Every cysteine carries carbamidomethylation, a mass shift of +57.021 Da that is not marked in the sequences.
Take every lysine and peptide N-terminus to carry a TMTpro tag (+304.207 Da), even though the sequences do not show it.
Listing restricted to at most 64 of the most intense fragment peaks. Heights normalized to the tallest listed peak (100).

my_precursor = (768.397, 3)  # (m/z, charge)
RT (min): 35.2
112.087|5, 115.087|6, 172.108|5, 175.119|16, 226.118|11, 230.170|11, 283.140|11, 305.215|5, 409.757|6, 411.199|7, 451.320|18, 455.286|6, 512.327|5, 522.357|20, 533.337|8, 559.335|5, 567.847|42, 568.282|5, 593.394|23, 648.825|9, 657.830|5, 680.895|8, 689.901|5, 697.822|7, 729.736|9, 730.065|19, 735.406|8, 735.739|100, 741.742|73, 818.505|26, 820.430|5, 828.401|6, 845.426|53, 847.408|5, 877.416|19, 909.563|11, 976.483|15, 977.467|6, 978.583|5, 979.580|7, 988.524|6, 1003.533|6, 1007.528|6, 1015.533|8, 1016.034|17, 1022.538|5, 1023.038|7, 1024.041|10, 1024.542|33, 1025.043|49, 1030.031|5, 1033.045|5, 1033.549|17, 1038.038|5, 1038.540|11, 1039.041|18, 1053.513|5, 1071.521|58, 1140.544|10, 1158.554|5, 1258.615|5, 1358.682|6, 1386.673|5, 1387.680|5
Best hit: KGDRS(ph)PEPGQTWTR [90%]
Molecular formula: C84[13C]14H158N25[15N]4O32P | Monoisotopic mass: 2302.1716 Da | Bond coverage: 5 of 13 | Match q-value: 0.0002 | Source protein: Neuroblast differentiation-associated protein AHNAK (AHNAK, Q09666) | Location: 89-102 | Precursor neutral mass: 2302.169 Da
Matched peaks:
112.087|5 [Imm-R-NH3], 115.087|6 [none], 172.108|5 [none], 175.119|16 [y1], 226.118|11 [none], 230.170|11 [none], 283.140|11 [int(PGQ)], 305.215|5 [intact tag], 409.757|6 [none], 411.199|7 [none], 451.320|18 [none], 455.286|6 [b3^2], 512.327|5 [none], 522.357|20 [none], 533.337|8 [b4^2], 559.335|5 [none], 567.847|42 [b5-H3PO4^2], 568.282|5 [none], 593.394|23 [none], 648.825|9 [y11-H3PO4^2], 657.830|5 [none], 680.895|8 [b7-H3PO4^2], 689.901|5 [none], 697.822|7 [none], 729.736|9 [none], 730.065|19 [none], 735.406|8 [none], 735.739|100 [precursor-H3PO4^3], 741.742|73 [none], 818.505|26 [none], 820.430|5 [none], 828.401|6 [y7-NH3], 845.426|53 [y7], 847.408|5 [none], 877.416|19 [none], 909.563|11 [b3], 976.483|15 [none], 977.467|6 [none], 978.583|5 [none], 979.580|7 [none], 988.524|6 [none], 1003.533|6 [none], 1007.528|6 [none], 1015.533|8 [none], 1016.034|17 [none], 1022.538|5 [none], 1023.038|7 [none], 1024.041|10 [none], 1024.542|33 [none], 1025.043|49 [none], 1030.031|5 [none], 1033.045|5 [none], 1033.549|17 [none], 1038.038|5 [none], 1038.540|11 [none], 1039.041|18 [none], 1053.513|5 [y9-H2O], 1071.521|58 [y9], 1140.544|10 [y10-H3PO4], 1158.554|5 [none], 1258.615|5 [none], 1358.682|6 [none], 1386.673|5 [none], 1387.680|5 [none]

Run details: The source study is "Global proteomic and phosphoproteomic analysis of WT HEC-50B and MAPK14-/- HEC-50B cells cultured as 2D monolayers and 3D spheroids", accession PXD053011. Organism: Homo sapiens. Recorded for this sample: strain: HEC-50B; material: cells; time: 12 days culture; extract: phosphopeptides (Fe-NTA enrichment); mixed conditions: wild type and MAPK14 knockout, 2D monolayer and 3D spheroid; fraction: 4. The proteins were cleaved with trypsin. Tandem mass spectra were obtained on Orbitrap Exploris 480 by means of HCD fragmentation.